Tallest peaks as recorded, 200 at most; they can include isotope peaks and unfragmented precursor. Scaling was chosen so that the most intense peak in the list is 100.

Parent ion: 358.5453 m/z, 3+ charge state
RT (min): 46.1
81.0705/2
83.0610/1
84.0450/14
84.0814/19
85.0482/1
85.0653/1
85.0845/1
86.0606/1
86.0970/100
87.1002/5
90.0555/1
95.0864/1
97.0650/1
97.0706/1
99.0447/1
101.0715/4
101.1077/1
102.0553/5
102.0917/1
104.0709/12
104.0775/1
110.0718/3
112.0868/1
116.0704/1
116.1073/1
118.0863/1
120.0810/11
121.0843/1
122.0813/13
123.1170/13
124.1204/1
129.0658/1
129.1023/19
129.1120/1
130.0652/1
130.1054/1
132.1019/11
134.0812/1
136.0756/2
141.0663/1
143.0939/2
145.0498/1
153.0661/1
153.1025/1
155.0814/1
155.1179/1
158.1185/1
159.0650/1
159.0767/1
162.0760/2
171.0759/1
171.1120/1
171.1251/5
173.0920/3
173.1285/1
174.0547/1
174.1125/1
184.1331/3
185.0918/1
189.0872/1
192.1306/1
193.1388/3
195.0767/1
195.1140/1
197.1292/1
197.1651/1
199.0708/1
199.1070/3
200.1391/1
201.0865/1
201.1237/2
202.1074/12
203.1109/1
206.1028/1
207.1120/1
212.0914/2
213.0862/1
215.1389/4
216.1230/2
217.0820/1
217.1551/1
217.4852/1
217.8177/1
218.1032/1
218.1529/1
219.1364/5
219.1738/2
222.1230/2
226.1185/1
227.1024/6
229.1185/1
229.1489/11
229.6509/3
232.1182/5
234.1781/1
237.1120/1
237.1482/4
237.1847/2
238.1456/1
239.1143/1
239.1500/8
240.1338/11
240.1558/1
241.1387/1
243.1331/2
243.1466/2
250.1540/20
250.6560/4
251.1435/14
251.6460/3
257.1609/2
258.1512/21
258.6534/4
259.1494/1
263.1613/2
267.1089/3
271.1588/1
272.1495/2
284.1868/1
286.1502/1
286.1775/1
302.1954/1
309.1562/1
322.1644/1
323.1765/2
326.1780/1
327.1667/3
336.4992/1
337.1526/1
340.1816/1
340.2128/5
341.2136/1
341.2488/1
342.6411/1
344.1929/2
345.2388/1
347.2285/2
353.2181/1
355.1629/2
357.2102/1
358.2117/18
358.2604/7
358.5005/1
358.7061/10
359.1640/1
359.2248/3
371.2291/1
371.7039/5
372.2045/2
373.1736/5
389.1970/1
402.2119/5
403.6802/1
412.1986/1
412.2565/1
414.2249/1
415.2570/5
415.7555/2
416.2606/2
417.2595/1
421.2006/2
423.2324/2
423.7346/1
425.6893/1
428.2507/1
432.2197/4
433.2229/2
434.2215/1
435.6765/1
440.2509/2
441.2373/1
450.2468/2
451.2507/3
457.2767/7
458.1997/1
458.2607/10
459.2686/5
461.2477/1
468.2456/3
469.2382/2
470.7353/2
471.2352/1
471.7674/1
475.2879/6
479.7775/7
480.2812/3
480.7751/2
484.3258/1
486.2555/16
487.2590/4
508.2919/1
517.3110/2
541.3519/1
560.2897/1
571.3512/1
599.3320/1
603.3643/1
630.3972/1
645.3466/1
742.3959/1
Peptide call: KEDLIQKSL (firm)
Modifications: none
Elemental formula: C47H84N12O16
Theoretical neutral mass: 1072.6128 Da
Intensity explained: 37%
Backbone bonds with an ion: 6 of 8
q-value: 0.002
Source protein: Ubiquitin carboxyl-terminal hydrolase 33 (USP33, Q8TEY7)
Location: 50-58
Protein's organism: Homo sapiens
Observed mass: 1072.614 Da
Annotation:
- 132.1019: y1
- 219.1364: y2
- 347.2285: y3
- 475.2879: y4
- 238.1456: y4 2+
- 373.1736: b3
- 486.2555: b4
- 428.2507: b7 2+
- 471.7674: b8 2+
- 201.1237: y2-H2O
- 457.2767: y4-H2O
- 458.2607: y4-NH3
- 571.3512: y5-NH3
- 286.1775: y5-NH3 2+
- 240.1338: b2-H2O
- 355.1629: b3-H2O
- 468.2456: b4-H2O
- 101.1077: a1
- 344.1929: internal QKS
- 84.0450: imm(E-H2O)
- 84.0814: imm(K-NH3)
- 86.0970: imm(L/I)
- 101.0715: imm(Q)
- 102.0553: imm(E)
- 85.0482: imm(E-H2O) isotope
- 85.0845: imm(K-NH3) isotope
- 87.1002: imm(L/I) isotope
- 241.1387: b2-H2O isotope
- 459.2686: y4-NH3 isotope
- 487.2590: b4 isotope

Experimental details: Sample source (organism): Homo sapiens. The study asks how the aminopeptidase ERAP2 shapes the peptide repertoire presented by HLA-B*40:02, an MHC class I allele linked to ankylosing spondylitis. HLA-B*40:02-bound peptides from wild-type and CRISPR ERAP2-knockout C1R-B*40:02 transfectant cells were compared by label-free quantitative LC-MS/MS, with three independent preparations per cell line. Conditions of this sample: strain: HMy2.C1R transfected with HLA-B*40:02; material: B lymphoblastoid cells; extract: HLA class I-bound peptides (W6/32 immunoaffinity, acid elution). Peptides analyzed as is, no protease digest. The peptide ions were fragmented by HCD; the mass spectrometer was Q Exactive.